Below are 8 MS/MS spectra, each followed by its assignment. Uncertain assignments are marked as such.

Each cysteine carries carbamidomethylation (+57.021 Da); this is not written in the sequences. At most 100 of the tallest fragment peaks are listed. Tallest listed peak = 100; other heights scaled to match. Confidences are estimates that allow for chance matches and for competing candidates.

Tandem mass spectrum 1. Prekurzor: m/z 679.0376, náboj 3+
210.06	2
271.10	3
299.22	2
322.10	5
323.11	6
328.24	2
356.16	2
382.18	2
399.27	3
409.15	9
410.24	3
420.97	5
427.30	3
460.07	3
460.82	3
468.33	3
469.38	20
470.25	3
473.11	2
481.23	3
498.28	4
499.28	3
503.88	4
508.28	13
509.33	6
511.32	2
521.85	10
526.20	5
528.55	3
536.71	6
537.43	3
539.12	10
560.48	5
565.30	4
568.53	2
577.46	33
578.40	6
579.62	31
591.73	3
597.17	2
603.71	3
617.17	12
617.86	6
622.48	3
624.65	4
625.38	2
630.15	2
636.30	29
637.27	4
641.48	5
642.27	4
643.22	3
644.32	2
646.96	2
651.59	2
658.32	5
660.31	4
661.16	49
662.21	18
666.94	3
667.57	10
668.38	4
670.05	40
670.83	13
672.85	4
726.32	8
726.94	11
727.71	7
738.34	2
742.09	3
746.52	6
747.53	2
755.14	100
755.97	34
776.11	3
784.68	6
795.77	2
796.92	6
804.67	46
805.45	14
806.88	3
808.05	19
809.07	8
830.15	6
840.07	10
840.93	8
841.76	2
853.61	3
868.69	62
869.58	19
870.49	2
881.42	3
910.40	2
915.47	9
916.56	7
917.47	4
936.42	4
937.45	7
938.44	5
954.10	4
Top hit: GAGLGAVGLGKPGSANGGAGRPGR with an M+1 precursor, probability 99%
Peak labels: {"526.20": "b7", "577.46": "y13(2+)", "617.17": "y21(3+)", "670.05": "y7", "755.14": "y17(2+)", "804.67": "y18(2+)", "840.07": "y19(2+)", "868.69": "y20(2+)", "881.42": "b11"}

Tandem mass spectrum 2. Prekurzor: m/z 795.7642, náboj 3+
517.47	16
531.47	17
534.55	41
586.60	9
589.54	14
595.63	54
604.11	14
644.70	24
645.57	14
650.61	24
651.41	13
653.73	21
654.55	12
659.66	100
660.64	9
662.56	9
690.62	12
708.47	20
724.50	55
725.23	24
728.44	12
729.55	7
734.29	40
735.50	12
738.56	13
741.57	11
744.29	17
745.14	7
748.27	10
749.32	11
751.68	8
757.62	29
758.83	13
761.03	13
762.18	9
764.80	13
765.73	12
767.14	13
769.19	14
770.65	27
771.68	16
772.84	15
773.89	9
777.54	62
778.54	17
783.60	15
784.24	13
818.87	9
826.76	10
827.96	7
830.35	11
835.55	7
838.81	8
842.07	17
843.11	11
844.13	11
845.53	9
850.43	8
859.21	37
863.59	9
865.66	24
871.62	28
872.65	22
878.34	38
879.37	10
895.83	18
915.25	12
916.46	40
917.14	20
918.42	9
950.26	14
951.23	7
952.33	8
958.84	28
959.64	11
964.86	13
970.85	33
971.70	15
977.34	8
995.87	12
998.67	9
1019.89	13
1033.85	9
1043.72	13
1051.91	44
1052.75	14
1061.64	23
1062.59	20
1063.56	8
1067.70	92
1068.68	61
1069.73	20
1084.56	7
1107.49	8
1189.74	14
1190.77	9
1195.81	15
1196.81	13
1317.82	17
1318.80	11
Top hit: GPQWSAAHLLQQPVYLYLTAK with an M+1 precursor, probability 99%
Peak labels: {"531.47": "b10(2+)", "534.55": "y9(2+)", "595.63": "b11(2+)", "659.66": "b12(2+)", "662.56": "y11(2+)", "757.62": "b14(2+)", "835.55": "b8", "871.62": "y7", "895.83": "b16(2+)", "915.25": "y16(2+)", "958.84": "y17(2+)", "970.85": "y8", "971.70": "y8 M+1", "977.34": "b17(2+)", "1033.85": "b18(2+)", "1051.91": "y18(2+)", "1061.64": "b10", "1062.59": "b10 M+1", "1067.70": "y9", "1068.68": "y9 M+1", "1189.74": "b11", "1190.77": "b11 M+1", "1195.81": "y10", "1196.81": "y10 M+1", "1317.82": "b12", "1318.80": "b12 M+1"}

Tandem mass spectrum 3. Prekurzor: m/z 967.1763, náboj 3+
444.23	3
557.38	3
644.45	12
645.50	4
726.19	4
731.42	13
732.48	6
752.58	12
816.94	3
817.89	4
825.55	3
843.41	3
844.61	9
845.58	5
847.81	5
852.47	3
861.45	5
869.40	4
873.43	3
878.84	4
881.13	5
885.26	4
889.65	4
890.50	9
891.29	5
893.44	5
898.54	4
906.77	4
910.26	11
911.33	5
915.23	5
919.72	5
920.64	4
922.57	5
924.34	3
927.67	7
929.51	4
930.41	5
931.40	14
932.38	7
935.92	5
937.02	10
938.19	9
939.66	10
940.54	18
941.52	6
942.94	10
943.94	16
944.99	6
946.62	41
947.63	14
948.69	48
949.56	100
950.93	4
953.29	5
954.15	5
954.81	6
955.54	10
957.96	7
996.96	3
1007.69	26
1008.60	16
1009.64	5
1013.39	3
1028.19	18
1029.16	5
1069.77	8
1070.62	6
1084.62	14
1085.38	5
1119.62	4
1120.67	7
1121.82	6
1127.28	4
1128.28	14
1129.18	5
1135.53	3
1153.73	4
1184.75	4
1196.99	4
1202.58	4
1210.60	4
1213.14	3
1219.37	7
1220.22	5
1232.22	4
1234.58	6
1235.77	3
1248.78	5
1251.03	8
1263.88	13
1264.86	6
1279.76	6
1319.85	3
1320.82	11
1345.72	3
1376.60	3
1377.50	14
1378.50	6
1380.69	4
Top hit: GAAAAGPPTDTPQVDTAEQIYISSLALLK with an M+1 precursor, probability 99%
Peak labels: {"444.23": "y4", "557.38": "y5", "644.45": "y6", "645.50": "y6 M+1", "731.42": "y7", "732.48": "y7 M+1", "752.58": "b17-H2O(2+)", "844.61": "y8", "845.58": "y8 M+1", "910.26": "b11", "911.33": "b11 M+1", "946.62": "y17(2+) or b20(2+)", "1007.69": "y9", "1008.60": "y9 M+1", "1028.19": "b21(2+)", "1084.62": "b22(2+)", "1120.67": "y10", "1121.82": "y10 M+1", "1128.28": "b23(2+)", "1135.53": "b13", "1234.58": "b14", "1235.77": "b14 M+1", "1248.78": "y11", "1263.88": "b26(2+)"}

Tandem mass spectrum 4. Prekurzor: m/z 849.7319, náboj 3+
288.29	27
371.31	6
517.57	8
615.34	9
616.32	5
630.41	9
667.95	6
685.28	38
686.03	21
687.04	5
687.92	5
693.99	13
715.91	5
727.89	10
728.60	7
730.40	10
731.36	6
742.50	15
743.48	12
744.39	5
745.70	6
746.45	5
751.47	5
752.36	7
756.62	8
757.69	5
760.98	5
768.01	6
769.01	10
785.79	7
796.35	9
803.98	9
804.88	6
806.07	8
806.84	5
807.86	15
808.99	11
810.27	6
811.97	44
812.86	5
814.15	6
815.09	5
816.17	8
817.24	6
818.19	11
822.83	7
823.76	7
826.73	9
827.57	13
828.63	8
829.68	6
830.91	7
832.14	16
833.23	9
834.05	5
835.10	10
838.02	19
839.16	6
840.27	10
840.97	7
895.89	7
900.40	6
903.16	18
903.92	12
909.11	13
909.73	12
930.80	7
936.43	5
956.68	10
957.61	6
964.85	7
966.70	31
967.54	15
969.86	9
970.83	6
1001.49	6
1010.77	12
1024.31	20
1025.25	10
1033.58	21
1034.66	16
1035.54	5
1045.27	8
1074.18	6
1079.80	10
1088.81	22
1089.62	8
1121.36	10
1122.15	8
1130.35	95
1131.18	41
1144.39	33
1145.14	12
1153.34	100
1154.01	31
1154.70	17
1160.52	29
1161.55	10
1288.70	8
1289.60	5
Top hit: IKEEDDEGEDQPKPGHPNQDLR with an M+1 precursor, probability 99%
Peak labels: {"288.29": "y2", "371.31": "b3", "517.57": "y9(2+)", "615.34": "b5", "616.32": "b5 M+1", "730.40": "b6", "742.50": "y6", "751.47": "y13(2+)", "811.97": "y21(3+)", "816.17": "y14(2+)", "903.16": "b16(2+)", "909.11": "y16(2+)", "936.43": "y8", "966.70": "y17(2+)", "1024.31": "y18(2+)", "1033.58": "y9", "1034.66": "y9 M+1", "1088.81": "y19(2+)", "1130.35": "b20(2+)", "1153.34": "y20(2+)", "1160.52": "b10", "1288.70": "b11", "1289.60": "b11 M+1"}

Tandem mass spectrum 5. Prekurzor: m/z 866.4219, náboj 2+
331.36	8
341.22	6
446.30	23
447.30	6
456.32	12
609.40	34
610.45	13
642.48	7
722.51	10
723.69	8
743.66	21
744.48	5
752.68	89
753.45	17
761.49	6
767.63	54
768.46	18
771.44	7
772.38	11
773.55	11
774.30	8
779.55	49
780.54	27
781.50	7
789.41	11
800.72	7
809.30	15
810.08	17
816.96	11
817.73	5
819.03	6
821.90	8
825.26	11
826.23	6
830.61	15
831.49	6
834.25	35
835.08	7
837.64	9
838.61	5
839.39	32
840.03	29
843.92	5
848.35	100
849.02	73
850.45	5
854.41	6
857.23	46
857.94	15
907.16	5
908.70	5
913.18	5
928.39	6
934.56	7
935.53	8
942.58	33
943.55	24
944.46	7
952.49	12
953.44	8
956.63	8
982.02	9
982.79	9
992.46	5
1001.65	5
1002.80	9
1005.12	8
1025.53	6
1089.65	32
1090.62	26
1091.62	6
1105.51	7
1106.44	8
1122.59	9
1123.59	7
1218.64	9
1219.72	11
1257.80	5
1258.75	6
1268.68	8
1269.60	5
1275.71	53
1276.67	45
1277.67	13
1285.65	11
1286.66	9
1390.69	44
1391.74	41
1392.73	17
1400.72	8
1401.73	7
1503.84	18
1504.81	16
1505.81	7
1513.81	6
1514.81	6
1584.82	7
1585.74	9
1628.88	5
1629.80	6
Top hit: INLDGEM[Oxidation]YGLYDLAK with an M+1 precursor, probability 99%
Peak labels: {"331.36": "y3", "341.22": "b3", "446.30": "y4", "447.30": "y4 M+1", "456.32": "b4", "609.40": "y5", "610.45": "y5 M+1", "642.48": "b6", "722.51": "y6", "752.68": "y13(2+)", "771.44": "b7-H2O", "772.38": "b7-NH3", "779.55": "y7", "780.54": "y7 M+1", "789.41": "b7", "857.23": "precursor-H2O(2+)", "934.56": "b8-H2O", "935.53": "b8-NH3", "942.58": "y8", "943.55": "y8 M+1", "952.49": "b8", "953.44": "b8 M+1", "992.46": "b9-NH3", "1089.65": "y9", "1090.62": "y9 M+1", "1105.51": "b10-NH3", "1122.59": "b10", "1123.59": "b10 M+1", "1218.64": "y10", "1258.75": "y11-NH3", "1268.68": "b11-NH3", "1269.60": "b11-NH3 M+1", "1275.71": "y11", "1276.67": "y11 M+1", "1285.65": "b11", "1286.66": "b11 M+1", "1390.69": "y12", "1391.74": "y12 M+1", "1400.72": "b12", "1401.73": "b12 M+1", "1503.84": "y13", "1504.81": "y13 M+1", "1513.81": "b13", "1514.81": "b13 M+1", "1584.82": "b14"}

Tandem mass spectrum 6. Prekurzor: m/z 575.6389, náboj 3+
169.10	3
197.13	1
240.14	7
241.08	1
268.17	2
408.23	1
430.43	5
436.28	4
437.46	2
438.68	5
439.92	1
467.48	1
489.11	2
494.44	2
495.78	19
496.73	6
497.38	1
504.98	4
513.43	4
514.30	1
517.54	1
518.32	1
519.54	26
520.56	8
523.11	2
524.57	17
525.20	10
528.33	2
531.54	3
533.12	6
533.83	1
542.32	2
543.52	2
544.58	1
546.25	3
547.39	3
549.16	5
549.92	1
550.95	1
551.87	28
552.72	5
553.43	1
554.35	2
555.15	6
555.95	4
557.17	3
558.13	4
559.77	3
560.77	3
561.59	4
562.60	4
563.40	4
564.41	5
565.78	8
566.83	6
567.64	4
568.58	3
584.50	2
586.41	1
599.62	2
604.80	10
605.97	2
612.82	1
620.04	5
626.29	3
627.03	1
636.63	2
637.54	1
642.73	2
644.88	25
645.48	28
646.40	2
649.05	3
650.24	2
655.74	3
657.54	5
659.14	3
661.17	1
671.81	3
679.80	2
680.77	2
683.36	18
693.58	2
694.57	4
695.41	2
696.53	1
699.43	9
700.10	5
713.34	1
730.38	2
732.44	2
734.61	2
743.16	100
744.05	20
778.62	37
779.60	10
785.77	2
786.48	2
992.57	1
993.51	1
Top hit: APAPVPAQPAQQQQHR with an M+1 precursor, probability 99%
Peak labels: {"169.10": "b2", "240.14": "b3", "436.28": "b5", "437.46": "b5 M+1", "495.78": "y13(3+)", "519.54": "y14(3+)", "551.87": "y15(3+) or y9-H2O(2+)", "644.88": "y11(2+)", "694.57": "y12(2+)", "732.44": "b8", "743.16": "y13(2+)", "778.62": "y14(2+)"}

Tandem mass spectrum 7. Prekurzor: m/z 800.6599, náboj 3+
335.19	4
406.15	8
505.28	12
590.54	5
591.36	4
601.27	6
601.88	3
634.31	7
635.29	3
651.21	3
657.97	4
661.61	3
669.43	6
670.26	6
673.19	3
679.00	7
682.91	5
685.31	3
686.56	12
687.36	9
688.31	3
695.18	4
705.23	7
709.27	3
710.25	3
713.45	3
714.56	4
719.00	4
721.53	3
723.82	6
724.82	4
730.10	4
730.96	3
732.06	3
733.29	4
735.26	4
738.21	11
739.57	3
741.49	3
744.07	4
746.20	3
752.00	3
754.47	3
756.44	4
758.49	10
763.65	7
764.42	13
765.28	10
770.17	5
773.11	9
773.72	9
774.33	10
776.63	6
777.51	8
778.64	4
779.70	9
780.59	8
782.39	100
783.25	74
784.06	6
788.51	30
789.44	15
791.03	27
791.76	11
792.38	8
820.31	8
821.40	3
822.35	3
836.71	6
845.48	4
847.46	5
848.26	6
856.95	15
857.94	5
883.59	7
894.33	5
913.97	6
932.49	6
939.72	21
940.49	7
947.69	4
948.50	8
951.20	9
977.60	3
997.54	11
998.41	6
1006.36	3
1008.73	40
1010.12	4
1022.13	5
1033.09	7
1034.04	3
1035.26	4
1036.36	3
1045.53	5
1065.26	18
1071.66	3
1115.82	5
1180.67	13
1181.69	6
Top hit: DGSWGAICSTGWDDADAEVACR with an M+1 precursor, probability 90%
Peak labels: {"335.19": "y2", "406.15": "y3", "505.28": "y4", "634.31": "y5", "635.29": "y5 M+1", "820.31": "y7", "821.40": "y7 M+1", "847.46": "b8", "856.95": "y15(2+)", "997.54": "b19(2+)", "1006.36": "y9"}

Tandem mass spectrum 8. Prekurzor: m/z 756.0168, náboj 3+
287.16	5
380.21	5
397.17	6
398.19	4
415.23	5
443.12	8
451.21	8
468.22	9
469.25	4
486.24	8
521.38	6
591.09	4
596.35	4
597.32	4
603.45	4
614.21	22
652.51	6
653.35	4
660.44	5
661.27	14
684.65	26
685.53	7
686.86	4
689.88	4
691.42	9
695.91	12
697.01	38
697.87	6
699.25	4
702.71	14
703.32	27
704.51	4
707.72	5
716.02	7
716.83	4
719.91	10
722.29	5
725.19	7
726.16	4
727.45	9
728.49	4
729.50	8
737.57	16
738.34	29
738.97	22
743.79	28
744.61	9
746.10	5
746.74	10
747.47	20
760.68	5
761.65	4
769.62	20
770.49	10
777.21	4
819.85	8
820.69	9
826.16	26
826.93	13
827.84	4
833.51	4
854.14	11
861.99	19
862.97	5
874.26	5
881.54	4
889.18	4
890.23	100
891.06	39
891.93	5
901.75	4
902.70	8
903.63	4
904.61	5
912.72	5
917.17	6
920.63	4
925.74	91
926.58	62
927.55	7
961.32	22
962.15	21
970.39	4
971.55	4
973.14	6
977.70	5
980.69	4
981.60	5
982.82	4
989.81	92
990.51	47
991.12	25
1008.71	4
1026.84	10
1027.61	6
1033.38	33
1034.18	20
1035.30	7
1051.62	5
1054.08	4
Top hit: TGQGAAGALFSFDAHTN[Deamidated]NAEER with an M+1 precursor, probability 35%; else TGQGAAGALFSFDAHTNN[Deamidated]AEER with an M+1 precursor, probability 30%; else TGQGAAGALFSFDAHTNNAEER with an M+2 precursor, probability 20%
Peak labels (top candidate): {"468.22": "b6-H2O", "614.21": "b8", "703.32": "y20(3+)", "727.45": "b9", "728.49": "b9 M+1", "861.99": "y15(2+)", "890.23": "y16(2+)", "925.74": "y17(2+)", "961.32": "y18(2+) or b11", "971.55": "y8", "989.81": "y19(2+)"}

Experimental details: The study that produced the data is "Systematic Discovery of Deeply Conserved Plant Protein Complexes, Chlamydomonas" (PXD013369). This one is from Chlamydomonas reinhardtii. The sample was digested using trypsin. Fragment masses are of low resolution, good to about 0.5 m/z.